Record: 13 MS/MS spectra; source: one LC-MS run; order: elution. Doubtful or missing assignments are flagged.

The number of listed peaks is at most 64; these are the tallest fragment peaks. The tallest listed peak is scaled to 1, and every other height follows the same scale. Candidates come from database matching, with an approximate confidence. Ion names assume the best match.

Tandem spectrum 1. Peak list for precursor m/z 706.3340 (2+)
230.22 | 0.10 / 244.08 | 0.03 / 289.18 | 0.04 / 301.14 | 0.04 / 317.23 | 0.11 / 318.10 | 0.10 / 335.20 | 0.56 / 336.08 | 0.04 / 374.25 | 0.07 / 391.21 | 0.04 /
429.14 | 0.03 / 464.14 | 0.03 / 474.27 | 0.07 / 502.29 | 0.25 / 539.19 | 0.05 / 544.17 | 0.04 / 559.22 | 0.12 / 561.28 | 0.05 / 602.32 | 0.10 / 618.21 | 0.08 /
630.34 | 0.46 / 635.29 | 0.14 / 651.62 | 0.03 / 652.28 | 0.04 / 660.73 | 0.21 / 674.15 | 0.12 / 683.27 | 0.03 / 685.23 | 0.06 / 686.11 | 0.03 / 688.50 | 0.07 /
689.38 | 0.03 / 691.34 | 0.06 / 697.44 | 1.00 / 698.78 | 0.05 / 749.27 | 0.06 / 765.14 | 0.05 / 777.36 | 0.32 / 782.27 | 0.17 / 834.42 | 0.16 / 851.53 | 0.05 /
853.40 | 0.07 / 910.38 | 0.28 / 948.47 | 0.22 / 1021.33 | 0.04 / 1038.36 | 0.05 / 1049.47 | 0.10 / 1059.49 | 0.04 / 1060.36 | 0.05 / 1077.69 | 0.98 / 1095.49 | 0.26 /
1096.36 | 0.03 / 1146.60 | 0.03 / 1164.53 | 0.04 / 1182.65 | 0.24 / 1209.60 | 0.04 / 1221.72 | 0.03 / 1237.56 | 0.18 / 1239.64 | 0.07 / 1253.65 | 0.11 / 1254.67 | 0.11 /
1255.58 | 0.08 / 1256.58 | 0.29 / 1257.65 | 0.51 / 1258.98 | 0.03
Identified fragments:
  335.20 y2
  464.14 y3
  635.29 y5
  782.27 y6
  853.40 y7
  910.38 y8
  1038.36 y9
  1095.49 y10
  317.23 b1
  374.25 b2
  502.29 b3
  559.22 b4
  630.34 b5
  777.36 b6
  834.42 b7
  948.47 b8
  1077.69 b9
  1237.56 b10
  561.28 y4-NH3
  618.21 y5-NH3
  1021.33 y9-NH3
  1059.49 b9-H2O
  289.18 a1
  474.27 a3
  602.32 a5
  1209.60 a10
  697.44 precursor-H2O++
  1096.36 y10 iso1
Putative peptide: (+229.16)-SGQGAFGNQ(+0.98)C(+57.02)R
Chance of being right: 0.99
Other possibilities: none found

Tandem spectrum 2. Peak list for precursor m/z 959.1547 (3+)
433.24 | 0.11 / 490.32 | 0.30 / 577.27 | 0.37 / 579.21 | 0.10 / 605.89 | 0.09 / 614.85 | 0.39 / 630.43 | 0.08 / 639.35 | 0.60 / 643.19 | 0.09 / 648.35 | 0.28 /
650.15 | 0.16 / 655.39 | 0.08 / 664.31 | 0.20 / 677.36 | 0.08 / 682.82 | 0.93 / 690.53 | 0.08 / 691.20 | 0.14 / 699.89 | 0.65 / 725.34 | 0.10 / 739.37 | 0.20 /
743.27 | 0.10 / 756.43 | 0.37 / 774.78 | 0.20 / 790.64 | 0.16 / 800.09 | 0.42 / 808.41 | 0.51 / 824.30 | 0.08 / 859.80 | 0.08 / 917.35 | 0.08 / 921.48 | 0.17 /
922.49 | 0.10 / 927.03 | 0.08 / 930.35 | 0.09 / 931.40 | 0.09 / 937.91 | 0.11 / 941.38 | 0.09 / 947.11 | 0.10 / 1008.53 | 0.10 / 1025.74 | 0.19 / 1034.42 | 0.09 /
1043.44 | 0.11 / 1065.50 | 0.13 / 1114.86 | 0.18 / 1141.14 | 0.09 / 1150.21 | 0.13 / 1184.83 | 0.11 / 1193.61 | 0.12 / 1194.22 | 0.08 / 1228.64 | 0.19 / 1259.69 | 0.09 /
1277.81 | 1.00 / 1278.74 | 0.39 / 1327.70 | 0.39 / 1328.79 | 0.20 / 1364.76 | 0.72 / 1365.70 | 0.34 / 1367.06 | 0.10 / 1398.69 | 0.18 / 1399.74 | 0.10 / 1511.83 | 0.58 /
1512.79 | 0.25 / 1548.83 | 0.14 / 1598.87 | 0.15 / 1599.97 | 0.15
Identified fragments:
  433.24 y2
  490.32 y3
  577.27 y4
  648.35 y5
  808.41 y6
  921.48 y7
  1008.53 y8
  1065.50 y9
  1277.81 y11
  639.35 y11++
  1364.76 y12
  682.82 y12++
  1548.83 y14
  774.78 y14++
  824.30 y15++
  859.80 y16++
  917.35 y17++
  930.35 b9
  1043.44 b10
  579.21 b11++
  1228.64 b12
  614.85 b12++
  1327.70 b13
  664.31 b13++
  1398.69 b14
  699.89 b14++
  1511.83 b15
  756.43 b15++
  1598.87 b16
  800.09 b16++
  1034.42 b21++
  1114.86 b22++
  1150.21 b23++
  630.43 y5-H2O
  1259.69 y11-H2O
  655.39 b13-H2O++
  1025.74 b21-H2O++
  1141.14 b23-H2O++
  739.37 y13++ or a8
  1193.61 b24++ or y22-H2O++
  922.49 y7 iso1
  1278.74 y11 iso1
  1328.79 b13 iso1
  1365.70 y12 iso1
  1399.74 b14 iso1
  1512.79 b15 iso1
  1599.97 b16 iso1
Putative peptide: TALEGHTGYINAVAISPDGSLC(+57.02)ASGGK(+229.16)
Chance of being right: 0.99
Other possibilities: none found

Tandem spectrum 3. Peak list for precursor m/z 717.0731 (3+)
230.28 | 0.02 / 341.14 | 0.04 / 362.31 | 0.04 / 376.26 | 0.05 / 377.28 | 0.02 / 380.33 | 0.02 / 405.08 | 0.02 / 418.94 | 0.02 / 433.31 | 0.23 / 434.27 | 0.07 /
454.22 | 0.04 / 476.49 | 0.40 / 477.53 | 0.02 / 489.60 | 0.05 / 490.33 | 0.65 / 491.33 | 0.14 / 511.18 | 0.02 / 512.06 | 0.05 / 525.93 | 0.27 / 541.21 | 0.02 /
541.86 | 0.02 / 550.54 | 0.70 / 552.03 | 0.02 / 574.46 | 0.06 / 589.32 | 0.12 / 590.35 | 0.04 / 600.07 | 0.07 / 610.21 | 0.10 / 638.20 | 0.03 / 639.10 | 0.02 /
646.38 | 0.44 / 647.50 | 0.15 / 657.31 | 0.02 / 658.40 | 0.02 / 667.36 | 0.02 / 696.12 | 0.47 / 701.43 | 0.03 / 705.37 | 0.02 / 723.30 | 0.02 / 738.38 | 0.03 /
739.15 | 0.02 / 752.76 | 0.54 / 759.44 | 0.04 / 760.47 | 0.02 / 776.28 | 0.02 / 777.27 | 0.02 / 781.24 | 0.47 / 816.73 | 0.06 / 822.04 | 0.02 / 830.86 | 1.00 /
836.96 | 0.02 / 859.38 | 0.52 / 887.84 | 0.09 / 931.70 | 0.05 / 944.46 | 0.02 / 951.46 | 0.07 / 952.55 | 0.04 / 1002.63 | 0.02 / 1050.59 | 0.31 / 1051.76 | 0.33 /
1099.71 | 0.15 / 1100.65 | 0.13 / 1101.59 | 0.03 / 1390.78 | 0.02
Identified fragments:
  376.26 y1
  433.31 y2
  490.33 y3
  589.32 y4
  646.38 y5
  759.44 y6
  1002.63 y9
  1099.71 y10
  550.54 y10++
  600.07 y11++
  723.30 b5
  362.31 b5++
  418.94 b6++
  951.46 b7
  476.49 b7++
  1050.59 b8
  525.93 b8++
  574.46 b9++
  610.21 b10++
  1390.78 b12
  696.12 b12++
  752.76 b13++
  781.24 b14++
  830.86 b15++
  859.38 b16++
  887.84 b17++
  434.27 y2 iso1
  491.33 y3 iso1
  647.50 y5 iso1
  760.47 y6 iso1
  952.55 b7 iso1
  1100.65 y10 iso1
Putative peptide: (+229.16)-HIGAN(+0.98)IDVPAGDIGVGGK(+229.16)
Chance of being right: 0.95
Other possibilities: none found

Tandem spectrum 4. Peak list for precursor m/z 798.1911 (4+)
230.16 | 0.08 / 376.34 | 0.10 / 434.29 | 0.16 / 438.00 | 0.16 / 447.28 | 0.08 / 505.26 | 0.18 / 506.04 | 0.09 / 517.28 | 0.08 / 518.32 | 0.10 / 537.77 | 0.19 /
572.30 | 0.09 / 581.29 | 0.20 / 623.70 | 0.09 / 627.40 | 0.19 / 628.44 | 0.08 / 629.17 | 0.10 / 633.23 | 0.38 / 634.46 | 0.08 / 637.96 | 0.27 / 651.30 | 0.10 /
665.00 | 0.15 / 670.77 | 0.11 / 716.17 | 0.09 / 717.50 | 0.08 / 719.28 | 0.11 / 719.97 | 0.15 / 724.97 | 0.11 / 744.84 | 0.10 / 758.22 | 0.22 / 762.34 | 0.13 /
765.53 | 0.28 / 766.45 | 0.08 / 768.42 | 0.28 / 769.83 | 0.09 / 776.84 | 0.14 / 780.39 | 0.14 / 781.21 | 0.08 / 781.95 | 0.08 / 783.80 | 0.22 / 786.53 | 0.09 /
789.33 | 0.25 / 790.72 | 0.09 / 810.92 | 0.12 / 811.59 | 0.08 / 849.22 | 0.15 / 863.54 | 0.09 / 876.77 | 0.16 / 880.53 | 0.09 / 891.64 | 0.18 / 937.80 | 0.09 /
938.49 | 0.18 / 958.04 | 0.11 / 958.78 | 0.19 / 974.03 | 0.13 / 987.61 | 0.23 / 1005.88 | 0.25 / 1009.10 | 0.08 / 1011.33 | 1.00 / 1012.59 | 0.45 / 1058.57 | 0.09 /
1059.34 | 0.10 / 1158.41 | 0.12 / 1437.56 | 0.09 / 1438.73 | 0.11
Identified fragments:
  517.28 y5
  758.22 y7
  876.77 y13++
  958.04 y14++
  1158.41 y18++
  438.00 b4++
  537.77 b6++
  581.29 b7++
  637.96 b8++
  891.64 b17+++
  627.40 y6-H2O
  633.23 y14-H2O+++
  717.50 a3
  628.44 y6-H2O iso1
Putative peptide: (+229.16)-SK(+229.16)AEAESLYQSK(+229.16)YEELQITAGR as its M+1 isotope
Chance of being right: 0.85
Other possibilities: none of these 0.15

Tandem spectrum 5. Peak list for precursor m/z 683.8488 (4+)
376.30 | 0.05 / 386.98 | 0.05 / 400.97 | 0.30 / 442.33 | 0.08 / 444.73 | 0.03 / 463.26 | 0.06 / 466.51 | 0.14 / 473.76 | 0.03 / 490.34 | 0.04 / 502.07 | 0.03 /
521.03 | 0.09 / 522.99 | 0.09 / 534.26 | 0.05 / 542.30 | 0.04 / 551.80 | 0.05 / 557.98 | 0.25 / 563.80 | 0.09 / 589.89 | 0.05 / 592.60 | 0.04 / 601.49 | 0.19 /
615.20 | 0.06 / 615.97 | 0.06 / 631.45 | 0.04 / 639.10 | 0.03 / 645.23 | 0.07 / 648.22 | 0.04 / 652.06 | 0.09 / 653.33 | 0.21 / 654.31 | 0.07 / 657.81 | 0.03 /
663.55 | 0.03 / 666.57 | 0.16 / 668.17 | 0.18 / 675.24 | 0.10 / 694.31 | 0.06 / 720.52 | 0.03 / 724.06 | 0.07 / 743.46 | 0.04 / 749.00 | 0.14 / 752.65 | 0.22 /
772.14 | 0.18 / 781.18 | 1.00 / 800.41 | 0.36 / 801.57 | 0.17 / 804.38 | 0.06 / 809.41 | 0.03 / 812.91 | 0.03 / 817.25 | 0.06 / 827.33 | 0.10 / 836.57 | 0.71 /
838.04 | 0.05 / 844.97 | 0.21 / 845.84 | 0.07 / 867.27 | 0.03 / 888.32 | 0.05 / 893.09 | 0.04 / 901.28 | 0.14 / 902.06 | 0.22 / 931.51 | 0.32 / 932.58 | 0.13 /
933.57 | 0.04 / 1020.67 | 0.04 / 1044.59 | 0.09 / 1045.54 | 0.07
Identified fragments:
  376.30 y1
  490.34 y3
  694.31 y5
  809.41 y6
  666.57 y10++
  752.65 y12++
  781.18 y13++
  521.03 y13+++
  844.97 y14++
  563.80 y14+++
  901.28 y15++
  601.49 y15+++
  442.33 b2
  653.33 b4
  800.41 b5
  400.97 b5++
  931.51 b6
  1044.59 b7
  522.99 b7++
  654.31 b4 iso1
  801.57 b5 iso1
  932.58 b6 iso1
  1045.54 b7 iso1
Putative peptide: (+229.16)-VIPNFMIQGGDFTHHN(+0.98)GM(+15.99)GGK(+229.16)
Chance of being right: 0.98
Other possibilities: none found

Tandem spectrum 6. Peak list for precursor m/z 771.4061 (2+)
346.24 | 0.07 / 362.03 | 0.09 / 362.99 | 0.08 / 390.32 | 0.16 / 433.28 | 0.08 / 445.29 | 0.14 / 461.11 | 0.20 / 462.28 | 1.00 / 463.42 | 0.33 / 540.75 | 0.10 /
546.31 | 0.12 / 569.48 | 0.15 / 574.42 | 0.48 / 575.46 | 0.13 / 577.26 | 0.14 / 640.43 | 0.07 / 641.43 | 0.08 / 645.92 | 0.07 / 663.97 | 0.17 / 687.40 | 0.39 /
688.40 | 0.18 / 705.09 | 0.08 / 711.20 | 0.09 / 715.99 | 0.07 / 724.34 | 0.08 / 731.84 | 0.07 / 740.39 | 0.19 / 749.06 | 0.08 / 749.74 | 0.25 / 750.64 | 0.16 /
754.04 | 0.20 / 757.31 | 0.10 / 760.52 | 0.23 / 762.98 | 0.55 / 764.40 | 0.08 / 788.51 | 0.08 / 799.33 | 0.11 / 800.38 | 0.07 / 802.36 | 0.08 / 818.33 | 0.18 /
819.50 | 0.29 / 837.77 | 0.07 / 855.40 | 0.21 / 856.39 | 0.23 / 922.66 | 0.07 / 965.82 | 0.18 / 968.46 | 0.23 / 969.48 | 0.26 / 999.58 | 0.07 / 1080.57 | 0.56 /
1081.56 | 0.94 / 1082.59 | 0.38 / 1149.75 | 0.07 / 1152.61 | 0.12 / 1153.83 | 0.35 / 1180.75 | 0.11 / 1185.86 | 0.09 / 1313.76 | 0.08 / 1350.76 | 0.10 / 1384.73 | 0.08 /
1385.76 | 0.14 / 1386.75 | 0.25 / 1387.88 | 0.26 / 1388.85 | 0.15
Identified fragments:
  462.28 y4
  577.26 y5
  724.34 y6
  855.40 y7
  968.46 y8
  1081.56 y9
  1152.61 y10
  390.32 b1
  461.11 b2
  574.42 b3
  687.40 b4
  818.33 b5
  1080.57 b7
  346.24 y3-NH3
  445.29 y4-NH3
  433.28 a2
  546.31 a3
  463.42 y4 iso1
  575.46 b3 iso1
  688.40 b4 iso1
  1082.59 y9 iso1
Putative peptide: (+229.16)-C(+57.02)AIIMFDVTSR
Chance of being right: 0.99
Other possibilities: none found

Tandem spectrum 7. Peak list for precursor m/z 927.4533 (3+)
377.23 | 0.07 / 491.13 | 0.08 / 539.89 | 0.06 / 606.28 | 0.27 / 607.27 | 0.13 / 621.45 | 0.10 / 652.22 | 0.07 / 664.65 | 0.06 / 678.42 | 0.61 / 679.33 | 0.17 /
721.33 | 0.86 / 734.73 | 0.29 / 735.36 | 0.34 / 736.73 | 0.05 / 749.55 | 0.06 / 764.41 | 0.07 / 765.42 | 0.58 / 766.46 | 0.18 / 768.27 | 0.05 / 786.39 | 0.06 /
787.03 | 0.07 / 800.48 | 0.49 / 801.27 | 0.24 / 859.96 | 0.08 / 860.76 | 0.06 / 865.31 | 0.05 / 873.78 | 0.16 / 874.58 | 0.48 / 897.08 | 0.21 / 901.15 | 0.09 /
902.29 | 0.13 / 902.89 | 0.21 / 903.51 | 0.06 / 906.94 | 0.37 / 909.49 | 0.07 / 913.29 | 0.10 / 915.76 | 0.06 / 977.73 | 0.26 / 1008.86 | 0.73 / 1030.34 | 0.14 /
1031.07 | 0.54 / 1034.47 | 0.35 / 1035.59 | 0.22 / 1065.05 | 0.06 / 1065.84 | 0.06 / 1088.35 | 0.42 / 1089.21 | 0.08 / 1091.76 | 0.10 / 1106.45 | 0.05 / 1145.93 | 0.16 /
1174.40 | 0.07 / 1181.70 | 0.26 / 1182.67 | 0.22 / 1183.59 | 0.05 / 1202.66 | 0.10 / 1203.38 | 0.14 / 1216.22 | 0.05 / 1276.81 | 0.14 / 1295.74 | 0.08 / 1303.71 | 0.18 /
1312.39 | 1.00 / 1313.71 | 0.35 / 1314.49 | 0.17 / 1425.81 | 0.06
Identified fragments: none made
Putative peptide: no reliable match

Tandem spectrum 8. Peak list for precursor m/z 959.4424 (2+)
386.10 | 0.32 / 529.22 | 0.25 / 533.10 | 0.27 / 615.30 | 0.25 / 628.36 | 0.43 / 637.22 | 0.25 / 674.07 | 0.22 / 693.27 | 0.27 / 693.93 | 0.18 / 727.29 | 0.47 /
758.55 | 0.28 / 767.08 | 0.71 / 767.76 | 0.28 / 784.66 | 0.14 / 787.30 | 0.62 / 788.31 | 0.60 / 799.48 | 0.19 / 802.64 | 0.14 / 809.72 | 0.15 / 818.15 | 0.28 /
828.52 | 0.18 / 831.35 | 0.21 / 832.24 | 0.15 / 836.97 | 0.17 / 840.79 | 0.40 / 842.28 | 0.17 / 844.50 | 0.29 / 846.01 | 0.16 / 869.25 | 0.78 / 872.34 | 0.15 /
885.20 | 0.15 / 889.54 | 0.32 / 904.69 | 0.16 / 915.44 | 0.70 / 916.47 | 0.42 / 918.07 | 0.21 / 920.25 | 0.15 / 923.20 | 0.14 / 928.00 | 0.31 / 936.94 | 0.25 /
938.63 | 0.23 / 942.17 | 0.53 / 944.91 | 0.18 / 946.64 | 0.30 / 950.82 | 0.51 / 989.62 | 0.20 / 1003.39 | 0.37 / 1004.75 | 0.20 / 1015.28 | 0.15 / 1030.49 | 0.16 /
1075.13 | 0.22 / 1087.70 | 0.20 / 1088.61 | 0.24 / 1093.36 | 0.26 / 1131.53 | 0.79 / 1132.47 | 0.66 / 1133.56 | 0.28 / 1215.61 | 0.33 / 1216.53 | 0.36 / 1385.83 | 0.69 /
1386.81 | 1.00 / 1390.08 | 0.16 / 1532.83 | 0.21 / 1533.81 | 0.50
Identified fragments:
  386.10 y3
  533.10 y4
  831.35 y7
  946.64 y8
  1003.39 y9
  1131.53 y11
  787.30 b5
  844.50 b6
  915.44 b7
  1087.70 b9
  1215.61 b10
  1385.83 b12
  1532.83 b13
  628.36 y5-H2O
  950.82 precursor-H2O++
  916.47 b7 iso1
  1132.47 y11 iso1
Putative peptide: (+229.16)-AEEDIGAGDQGIM(+15.99)FGY
Chance of being right: 0.99
Other possibilities: none found

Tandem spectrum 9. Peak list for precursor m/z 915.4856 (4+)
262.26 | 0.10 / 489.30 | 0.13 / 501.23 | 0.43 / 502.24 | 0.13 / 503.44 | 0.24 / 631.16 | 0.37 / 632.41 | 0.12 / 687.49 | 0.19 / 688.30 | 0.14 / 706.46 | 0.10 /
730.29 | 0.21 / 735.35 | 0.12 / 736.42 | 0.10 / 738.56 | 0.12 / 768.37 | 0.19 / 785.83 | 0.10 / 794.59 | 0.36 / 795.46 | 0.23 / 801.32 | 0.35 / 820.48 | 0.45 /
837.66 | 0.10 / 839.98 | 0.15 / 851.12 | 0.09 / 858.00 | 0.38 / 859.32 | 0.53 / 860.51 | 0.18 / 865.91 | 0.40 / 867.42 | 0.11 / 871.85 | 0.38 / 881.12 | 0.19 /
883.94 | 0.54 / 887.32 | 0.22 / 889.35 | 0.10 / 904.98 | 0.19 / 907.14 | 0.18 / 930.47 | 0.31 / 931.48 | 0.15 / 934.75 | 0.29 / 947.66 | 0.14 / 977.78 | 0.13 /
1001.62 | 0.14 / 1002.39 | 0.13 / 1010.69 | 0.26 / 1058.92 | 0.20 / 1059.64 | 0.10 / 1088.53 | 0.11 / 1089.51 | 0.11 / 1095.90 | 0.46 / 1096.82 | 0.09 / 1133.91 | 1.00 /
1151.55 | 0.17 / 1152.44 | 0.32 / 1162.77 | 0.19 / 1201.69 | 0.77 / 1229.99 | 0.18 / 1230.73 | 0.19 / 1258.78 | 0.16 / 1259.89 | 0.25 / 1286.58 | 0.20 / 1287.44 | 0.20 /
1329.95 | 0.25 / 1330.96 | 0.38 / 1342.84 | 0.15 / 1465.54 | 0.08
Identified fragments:
  262.26 y2
  503.44 y4
  631.16 y5
  730.29 y6
  859.32 y7
  930.47 y8
  1001.62 y9
  501.23 y9++
  1088.53 y10
  1201.69 y11
  1258.78 y12
  687.49 b8++
  794.59 b10++
  887.32 b12++
  1058.92 b15++
  1151.55 b17++
  1229.99 b19++
  1286.58 b20++
  1329.95 b21++
  1465.54 b24++
  860.51 y7 iso1
  931.48 y8 iso1
Putative peptide: (+229.16)-SENVK(+229.16)DEITIEGNDIDAVGLSAAQ(+0.98)VQQISR
Chance of being right: 0.65
Other possibilities: (+229.16)-SENVK(+229.16)DEITIEGNDIDAVGLSAAQVQ(+0.98)QISR 0.25; (+229.16)-SENVK(+229.16)DEITIEGNDIDAVGLSAAQVQQ(+0.98)ISR 0.05
Localization is not certain.

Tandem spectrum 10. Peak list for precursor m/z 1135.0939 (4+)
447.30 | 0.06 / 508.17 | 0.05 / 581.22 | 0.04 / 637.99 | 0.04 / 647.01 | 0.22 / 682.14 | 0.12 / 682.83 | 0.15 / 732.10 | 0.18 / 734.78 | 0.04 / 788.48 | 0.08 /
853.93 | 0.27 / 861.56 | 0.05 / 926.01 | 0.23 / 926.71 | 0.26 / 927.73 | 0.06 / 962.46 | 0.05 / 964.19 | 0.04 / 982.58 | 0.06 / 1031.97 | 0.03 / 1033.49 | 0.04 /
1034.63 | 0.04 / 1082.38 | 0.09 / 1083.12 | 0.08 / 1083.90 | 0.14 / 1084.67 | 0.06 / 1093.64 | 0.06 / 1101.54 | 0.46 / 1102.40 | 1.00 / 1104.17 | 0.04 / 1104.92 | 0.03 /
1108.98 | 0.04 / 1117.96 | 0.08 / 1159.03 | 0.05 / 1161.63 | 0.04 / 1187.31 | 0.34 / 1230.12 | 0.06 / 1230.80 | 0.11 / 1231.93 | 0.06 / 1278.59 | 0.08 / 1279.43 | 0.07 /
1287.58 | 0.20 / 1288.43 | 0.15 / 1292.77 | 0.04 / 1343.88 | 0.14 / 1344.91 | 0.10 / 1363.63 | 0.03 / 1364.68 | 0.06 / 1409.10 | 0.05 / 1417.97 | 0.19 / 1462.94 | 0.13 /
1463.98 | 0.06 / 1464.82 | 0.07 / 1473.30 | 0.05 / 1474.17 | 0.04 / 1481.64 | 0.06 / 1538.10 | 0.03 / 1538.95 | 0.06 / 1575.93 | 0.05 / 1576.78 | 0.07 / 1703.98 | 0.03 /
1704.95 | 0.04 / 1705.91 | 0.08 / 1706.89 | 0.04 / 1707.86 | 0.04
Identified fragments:
  447.30 y2
  788.48 y5
  1705.91 y13
  853.93 y13++
  1101.54 y18++
  1287.58 y22++
  1343.88 y23++
  1481.64 y25++
  1082.38 y28+++
  861.56 b6
  962.46 b7
  1033.49 b8
  1161.63 b9
  1292.77 b10
  647.01 b10++
  1363.63 b11
  1462.94 b12
  732.10 b12++
  1575.93 b13
  1703.98 b14
  1464.82 b26++
  926.01 b15++ or y6
  1278.59 y22-H2O++ or y22-NH3++
  1463.98 b12 iso1
  1704.95 b14 iso1
  1706.89 y13 iso1
Putative peptide: (+229.16)-VAM(+15.99)QDATAQMAVLQFINSGLPQTAVPATVHC(+57.02)DHLIDAK(+229.16) as its M+1 isotope
Chance of being right: 0.90
Other possibilities: none found

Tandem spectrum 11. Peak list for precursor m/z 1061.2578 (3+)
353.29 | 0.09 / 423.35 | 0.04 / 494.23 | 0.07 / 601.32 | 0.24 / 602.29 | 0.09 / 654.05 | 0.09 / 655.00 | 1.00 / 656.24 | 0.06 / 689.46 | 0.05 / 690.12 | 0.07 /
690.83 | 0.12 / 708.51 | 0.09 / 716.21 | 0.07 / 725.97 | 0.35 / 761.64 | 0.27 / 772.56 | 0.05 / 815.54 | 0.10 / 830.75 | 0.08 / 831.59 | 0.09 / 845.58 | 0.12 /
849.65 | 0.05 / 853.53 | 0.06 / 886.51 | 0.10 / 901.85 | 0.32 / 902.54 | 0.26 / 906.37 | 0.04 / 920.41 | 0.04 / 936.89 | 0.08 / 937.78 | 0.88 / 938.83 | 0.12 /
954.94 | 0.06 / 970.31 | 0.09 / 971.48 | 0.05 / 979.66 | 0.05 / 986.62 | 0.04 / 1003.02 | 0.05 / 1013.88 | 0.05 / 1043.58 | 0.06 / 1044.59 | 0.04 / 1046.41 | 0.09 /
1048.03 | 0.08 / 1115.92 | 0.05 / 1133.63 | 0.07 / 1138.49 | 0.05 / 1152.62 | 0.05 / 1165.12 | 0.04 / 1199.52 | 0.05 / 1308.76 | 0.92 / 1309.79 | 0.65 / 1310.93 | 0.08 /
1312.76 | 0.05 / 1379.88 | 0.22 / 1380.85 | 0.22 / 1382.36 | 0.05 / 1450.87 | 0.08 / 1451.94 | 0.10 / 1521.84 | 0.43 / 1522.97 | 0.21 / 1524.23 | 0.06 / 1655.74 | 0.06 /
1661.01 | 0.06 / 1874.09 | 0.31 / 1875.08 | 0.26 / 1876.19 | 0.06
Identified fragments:
  601.32 y3
  815.54 y5
  886.51 y6
  1308.76 y10
  655.00 y10++
  1379.88 y11
  1661.01 y14
  1133.63 b8
  1450.87 b11
  725.97 b11++
  1521.84 b12
  761.64 b12++
  845.58 b14++
  1874.09 b16
  937.78 b16++
  690.83 y11++ or b10++
  901.85 y16++ or b15++
  602.29 y3 iso1
  1309.79 y10 iso1
  1380.85 y11 iso1
  1522.97 b12 iso1
  1875.08 b16 iso1
Putative peptide: (+229.16)-LIGDNN(+0.98)LYFVAAPALAPPEVAVDPQK(+229.16)
Chance of being right: 0.45
Other possibilities: (+229.16)-LIGDN(+0.98)NLYFVAAPALAPPEVAVDPQK(+229.16) 0.40; none of these 0.15
Localization is not certain.

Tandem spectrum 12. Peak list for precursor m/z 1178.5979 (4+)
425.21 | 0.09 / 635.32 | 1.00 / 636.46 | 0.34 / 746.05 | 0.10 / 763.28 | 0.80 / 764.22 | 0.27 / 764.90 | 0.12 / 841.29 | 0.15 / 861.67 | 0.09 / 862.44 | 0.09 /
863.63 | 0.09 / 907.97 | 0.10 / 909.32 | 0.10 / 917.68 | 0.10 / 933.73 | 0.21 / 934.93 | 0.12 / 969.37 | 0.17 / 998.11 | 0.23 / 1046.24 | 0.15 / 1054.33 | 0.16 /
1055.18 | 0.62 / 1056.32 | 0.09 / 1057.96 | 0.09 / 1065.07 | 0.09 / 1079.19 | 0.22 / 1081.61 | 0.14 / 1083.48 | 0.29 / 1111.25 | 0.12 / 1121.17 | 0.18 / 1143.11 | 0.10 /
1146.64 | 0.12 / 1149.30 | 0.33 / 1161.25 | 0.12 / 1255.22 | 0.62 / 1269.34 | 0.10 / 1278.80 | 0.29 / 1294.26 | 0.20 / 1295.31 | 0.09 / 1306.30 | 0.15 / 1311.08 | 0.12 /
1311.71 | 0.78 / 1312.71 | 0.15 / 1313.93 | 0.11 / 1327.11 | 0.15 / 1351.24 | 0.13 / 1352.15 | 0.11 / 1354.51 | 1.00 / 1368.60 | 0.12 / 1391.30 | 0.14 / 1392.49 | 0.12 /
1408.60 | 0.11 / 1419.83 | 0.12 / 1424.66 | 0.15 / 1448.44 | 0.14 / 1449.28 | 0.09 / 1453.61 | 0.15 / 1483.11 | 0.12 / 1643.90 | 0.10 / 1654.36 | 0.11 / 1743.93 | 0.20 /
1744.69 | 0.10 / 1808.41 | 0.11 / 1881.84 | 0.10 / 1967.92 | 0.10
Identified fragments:
  425.21 y3
  635.32 y5
  763.28 y6
  841.29 b5
  969.37 b6
  1354.51 b9
  998.11 b14++
  1424.66 y12-H2O
  636.46 y5 iso1
  764.22 y6 iso1
Putative peptide: (+229.16)-LQEQLQEQQQQQQQLGM(+15.99)DIQQIQETAYQFAVQPLSYR as its M+2 isotope
Chance of being right: 0.85
Other possibilities: none of these 0.15

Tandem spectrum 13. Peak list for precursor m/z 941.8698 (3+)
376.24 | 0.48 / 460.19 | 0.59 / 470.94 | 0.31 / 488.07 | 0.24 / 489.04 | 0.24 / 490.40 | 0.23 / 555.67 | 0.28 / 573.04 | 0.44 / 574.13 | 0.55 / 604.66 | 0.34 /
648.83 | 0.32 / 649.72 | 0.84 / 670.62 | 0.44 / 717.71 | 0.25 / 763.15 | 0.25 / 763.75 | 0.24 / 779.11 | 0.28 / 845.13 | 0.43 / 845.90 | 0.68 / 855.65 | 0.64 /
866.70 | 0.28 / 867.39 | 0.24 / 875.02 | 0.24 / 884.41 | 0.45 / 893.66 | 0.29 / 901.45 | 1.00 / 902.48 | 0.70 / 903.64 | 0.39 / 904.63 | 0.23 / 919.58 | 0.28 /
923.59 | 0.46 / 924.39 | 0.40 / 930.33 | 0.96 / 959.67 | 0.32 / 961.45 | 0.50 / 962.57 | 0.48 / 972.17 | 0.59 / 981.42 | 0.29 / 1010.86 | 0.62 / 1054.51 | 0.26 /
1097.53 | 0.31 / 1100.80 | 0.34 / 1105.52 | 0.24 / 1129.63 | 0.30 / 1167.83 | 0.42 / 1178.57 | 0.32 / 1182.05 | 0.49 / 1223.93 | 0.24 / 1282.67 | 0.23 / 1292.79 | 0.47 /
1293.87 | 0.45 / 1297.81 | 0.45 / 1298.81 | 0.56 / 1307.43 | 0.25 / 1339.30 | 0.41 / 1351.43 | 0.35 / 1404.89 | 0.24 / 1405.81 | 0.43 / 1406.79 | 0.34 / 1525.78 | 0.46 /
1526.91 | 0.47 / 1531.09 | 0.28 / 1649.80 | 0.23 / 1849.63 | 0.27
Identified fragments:
  376.24 y1
  1297.81 y9
  961.45 y14++
  901.45 b6
  1097.53 b8
  670.62 b10++
  1525.78 b11
  763.15 b11++
  1167.83 b18++
  1223.93 b19++
  867.39 b13-H2O++
  902.48 b6 iso1
  1526.91 b11 iso1
Putative peptide: (+229.16)-IGVC(+57.02)EIPVNQWPELINELLK(+229.16) as its M+1 isotope
Chance of being right: 0.90
Other possibilities: none found

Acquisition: The sample under study is from Paratrimastix pyriformis. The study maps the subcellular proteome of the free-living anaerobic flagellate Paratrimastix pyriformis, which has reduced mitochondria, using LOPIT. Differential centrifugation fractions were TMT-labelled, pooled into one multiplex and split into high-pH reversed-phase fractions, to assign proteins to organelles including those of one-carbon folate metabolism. Sample details: material: cells; tmt channels: differential centrifugation subcellular fractions (LOPIT). Cleavage enzyme: trypsin. Recorded with CID fragmentation (instrument: Orbitrap Fusion). Fragment tolerance: 0.5 m/z.